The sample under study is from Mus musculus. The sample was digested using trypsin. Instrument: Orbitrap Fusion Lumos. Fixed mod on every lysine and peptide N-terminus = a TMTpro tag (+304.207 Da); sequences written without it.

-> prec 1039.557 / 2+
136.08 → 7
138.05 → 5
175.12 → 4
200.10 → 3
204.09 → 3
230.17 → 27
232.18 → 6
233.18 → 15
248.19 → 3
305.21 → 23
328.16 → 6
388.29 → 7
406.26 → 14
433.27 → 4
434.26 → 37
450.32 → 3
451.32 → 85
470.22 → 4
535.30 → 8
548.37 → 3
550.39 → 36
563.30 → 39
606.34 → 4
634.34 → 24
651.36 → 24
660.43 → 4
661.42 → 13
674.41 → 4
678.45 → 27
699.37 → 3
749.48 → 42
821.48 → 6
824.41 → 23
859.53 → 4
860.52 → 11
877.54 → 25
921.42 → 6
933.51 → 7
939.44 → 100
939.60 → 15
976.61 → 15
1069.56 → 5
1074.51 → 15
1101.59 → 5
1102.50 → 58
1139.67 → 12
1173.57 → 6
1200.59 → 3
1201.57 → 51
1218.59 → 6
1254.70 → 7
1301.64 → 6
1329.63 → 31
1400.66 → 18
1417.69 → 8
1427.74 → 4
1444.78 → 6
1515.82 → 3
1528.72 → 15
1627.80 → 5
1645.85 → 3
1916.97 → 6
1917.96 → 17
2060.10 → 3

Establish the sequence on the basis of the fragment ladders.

The neutral mass of the precursor (m/z 1039.557, 2+) is 2077.099 Da.

y series from the C-terminal end, starting value H2O + H+ (19.018):
y1 451.32: +432.30 = K(+304.21)
y2 550.39: +99.07 = V
y3 678.45: +128.06 = Q
y4 749.48: +71.03 = A
y5 877.54: +128.06 = Q
y6 976.61: +99.07 = V
y7 1139.67: +163.06 = Y
y8 1254.70: +115.03 = D
y9 1444.78: +190.08 = W(+3.99)
y10 1515.82: +71.04 = A
Remainder from the last y ion to MH+: 562.29 = possibly E + E, after taking off the terminal +304.21

b series from the N-terminal end, starting value H+ (1.007):
b1 434.26: +433.25 = E with the terminal +304.21
b2 563.30: +129.04 = E
b3 634.34: +71.04 = A
b4 824.41: +190.07 = W(+3.99)
b5 939.44: +115.03 = D
b6 1102.50: +163.06 = Y
b7 1201.57: +99.07 = V
b8 1329.63: +128.06 = Q
b9 1400.66: +71.03 = A
b10 1528.72: +128.06 = Q
b11 1627.80: +99.08 = V
From the final b ion to the full peptide (MH+, water subtracted): 432.30 = K(+304.21)

matched_peptide = EEAW[+3.9949]DYVQAQVK; calculated_mass = 2077.098 Da.

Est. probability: 90%
Explained peaks: 451.32: y1, 550.39: y2, 678.45: y3, 749.48: y4, 877.54: y5, 976.61: y6, 1139.67: y7, 1254.70: y8, 1444.78: y9, 1515.82: y10, 434.26: b1, 563.30: b2, 634.34: b3, 824.41: b4, 939.44: b5, 1102.50: b6, 1201.57: b7, 1329.63: b8, 1400.66: b9, 1528.72: b10, 1627.80: b11, 660.43: y3-H2O, 661.42: y3-NH3, 860.52: y5-NH3, 1427.74: y9-NH3, 921.42: b5-H2O, 406.26: a1, 535.30: a2, 606.34: a3, 1074.51: a6, 1173.57: a7, 1301.64: a8, 200.10: QA internal, 328.16: QAQ internal, 136.08: imm. Y, 305.21: whole tag